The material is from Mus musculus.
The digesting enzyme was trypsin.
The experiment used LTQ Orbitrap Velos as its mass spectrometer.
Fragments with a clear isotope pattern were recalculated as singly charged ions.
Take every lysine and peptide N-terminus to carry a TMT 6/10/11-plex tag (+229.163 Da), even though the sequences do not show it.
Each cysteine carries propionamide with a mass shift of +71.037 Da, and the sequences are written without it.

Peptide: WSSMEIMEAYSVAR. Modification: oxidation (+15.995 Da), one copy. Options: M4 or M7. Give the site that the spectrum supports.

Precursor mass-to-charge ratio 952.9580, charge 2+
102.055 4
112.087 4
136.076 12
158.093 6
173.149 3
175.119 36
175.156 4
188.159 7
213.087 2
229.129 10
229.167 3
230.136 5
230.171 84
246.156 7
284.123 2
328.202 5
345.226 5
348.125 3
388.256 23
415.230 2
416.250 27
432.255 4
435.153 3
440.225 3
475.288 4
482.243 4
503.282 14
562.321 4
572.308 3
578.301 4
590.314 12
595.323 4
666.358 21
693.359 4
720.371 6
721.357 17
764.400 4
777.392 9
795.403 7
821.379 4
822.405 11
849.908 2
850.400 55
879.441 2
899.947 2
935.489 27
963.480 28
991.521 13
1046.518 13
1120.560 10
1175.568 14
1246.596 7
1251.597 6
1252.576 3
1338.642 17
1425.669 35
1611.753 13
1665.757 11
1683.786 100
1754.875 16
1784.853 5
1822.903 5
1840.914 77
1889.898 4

The modification is on M7: WSSMEIM(ox)EAYSVAR. The ions b4 at 721.357, b5 at 850.400 and b6 at 963.480 fit M7 and not M4.

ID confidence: very strong
Fragment annotation: {"102.06": "imm(E)", "112.09": "imm(R-NH3)", "136.08": "imm(Y)", "158.09": "y1-NH3", "175.12": "y1", "229.13": "y2-NH3", "230.17": "tag ion", "246.16": "y2", "328.20": "y3-NH3", "345.23": "y3", "348.13": "internal SME", "388.26": "a1", "415.23": "y4-NH3", "416.25": "b1", "432.26": "y4", "435.15": "internal SSME", "475.29": "a2", "503.28": "b2", "562.32": "a3", "572.31": "b3-H2O", "578.30": "y5-NH3", "590.31": "b3", "595.32": "y5", "666.36": "y6", "693.36": "a4", "721.36": "b4", "777.39": "y7-H2O", "795.40": "y7", "822.41": "a5", "850.40": "b5", "935.49": "a6", "963.48": "b6", "991.52": "y9-CH4SO", "1046.52": "b7-CH4SO", "1120.56": "y10-CH4SO", "1175.57": "b8-CH4SO", "1246.60": "b9-CH4SO", "1338.64": "y12-CH4SO", "1425.67": "y13-CH4SO"}